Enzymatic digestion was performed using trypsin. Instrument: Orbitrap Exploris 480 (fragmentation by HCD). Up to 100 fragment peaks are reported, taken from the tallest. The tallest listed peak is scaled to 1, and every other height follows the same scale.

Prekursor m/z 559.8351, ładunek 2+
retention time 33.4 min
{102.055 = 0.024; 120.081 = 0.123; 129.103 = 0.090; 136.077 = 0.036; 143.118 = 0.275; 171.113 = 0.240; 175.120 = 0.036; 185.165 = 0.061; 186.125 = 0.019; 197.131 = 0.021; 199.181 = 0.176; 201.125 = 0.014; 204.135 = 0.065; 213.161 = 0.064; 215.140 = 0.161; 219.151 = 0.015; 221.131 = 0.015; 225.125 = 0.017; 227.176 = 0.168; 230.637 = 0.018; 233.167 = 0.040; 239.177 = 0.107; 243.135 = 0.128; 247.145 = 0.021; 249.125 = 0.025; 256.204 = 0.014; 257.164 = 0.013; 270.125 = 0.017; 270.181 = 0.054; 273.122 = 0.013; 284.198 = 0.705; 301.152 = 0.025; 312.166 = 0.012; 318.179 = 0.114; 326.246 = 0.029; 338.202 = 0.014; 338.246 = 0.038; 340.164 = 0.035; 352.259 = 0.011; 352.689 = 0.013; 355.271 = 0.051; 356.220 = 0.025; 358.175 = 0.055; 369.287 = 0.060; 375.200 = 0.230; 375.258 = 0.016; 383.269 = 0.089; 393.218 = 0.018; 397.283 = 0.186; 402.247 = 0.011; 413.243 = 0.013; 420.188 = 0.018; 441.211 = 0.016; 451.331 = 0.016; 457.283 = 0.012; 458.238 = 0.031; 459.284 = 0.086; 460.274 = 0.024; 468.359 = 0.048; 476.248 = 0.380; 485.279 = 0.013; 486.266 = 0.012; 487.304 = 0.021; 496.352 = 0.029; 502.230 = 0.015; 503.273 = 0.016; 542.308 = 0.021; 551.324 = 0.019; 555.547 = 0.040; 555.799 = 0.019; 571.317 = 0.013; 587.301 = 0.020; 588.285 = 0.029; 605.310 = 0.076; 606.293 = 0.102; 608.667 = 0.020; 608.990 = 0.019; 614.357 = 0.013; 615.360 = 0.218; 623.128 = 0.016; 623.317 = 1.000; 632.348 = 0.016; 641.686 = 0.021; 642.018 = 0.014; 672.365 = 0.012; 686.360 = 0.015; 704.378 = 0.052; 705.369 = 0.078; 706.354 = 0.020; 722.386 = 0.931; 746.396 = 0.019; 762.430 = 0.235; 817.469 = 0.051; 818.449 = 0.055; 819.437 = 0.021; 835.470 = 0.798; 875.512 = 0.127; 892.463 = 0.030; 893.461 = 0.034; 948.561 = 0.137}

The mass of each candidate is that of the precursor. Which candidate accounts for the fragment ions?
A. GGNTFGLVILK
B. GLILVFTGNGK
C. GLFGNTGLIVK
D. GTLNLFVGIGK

Selected: B, GLILVFTGNGK. b and y ions with a match: 1 for A, 13 for B, 4 for C and 1 for D.

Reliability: 99%
Peak labels: y6 623.317 | y7 722.386 | y8 835.470 | b3 284.198 | y5 476.248 | a2 143.118 | b2 171.113 | y4 375.200 | b4 397.283 | int. LI-28 199.181 | int. LI 227.176 | y9 948.561 | imm. F 120.081 | y3 318.179 | y6-17 606.293 | y1-18 129.103 | y6-18 605.310 | y2 204.135 | int. LV 213.161 | int. LV-28 185.165 | a4 369.287 | y8-17 818.449 | y4-17 358.175 | y7-18 704.378 | a5 468.359 | y5-18 458.238 | int. ILV 326.246 | b5 496.352 | int. FT 249.125 | y3-17 301.152 | int. VF 247.145 | y2-18 186.125 | p-17^2 551.324 | int. FTGN 420.188 | int. FT-28 221.131 | int. VF-28 219.151 | a3 256.204 | y7-18^2 352.689 | int. TGN 273.122 | y6^2 312.166